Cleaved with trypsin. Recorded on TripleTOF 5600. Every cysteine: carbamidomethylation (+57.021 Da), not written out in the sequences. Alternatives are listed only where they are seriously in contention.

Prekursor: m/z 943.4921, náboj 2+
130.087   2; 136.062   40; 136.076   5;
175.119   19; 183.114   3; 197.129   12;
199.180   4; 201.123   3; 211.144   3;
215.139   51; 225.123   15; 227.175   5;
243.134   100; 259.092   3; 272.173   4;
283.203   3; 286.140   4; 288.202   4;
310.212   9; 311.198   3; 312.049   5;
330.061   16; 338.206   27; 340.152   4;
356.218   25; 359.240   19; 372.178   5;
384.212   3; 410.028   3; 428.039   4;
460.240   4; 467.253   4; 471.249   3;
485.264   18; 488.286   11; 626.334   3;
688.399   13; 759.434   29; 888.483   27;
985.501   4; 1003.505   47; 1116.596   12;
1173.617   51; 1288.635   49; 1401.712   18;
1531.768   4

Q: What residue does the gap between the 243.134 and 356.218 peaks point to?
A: Peak-to-peak difference 113.084; matches leucine or isoleucine (L/I), residue mass 113.084.

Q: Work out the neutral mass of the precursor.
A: (m/z − 1.00728) × 2 = 1884.970 Da.

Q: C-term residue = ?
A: Arginine, written R.

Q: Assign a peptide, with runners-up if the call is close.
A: ELLEIDGLDEATVEALR
Est. probability: 99%

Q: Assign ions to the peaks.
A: 175.119 y1, 288.202 y2, 359.240 y3, 488.286 y4, 688.399 y6, 759.434 y7, 888.483 y8, 1003.505 y9, 1116.596 y10, 1173.617 y11, 1288.635 y12, 1401.712 y13, 243.134 b2, 356.218 b3, 485.264 b4, 471.249 y4-NH3, 985.501 y9-H2O, 225.123 b2-H2O, 338.206 b3-H2O, 467.253 b4-H2O, 215.139 a2, 183.114 internal TV-H2O, 199.180 internal LL-CO, 201.123 internal TV, 227.175 internal LL, 286.140 internal IDG

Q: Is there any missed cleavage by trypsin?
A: Missed sites: 0.

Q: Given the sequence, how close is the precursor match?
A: Calculation gives m/z 943.4913, hence an error of +0.9 ppm.

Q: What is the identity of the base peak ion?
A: The peak at m/z 243.134 is assigned to b2, which represents the first 2 residues (EL), charge 1+.

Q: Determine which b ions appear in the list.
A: b2, b3 and b4.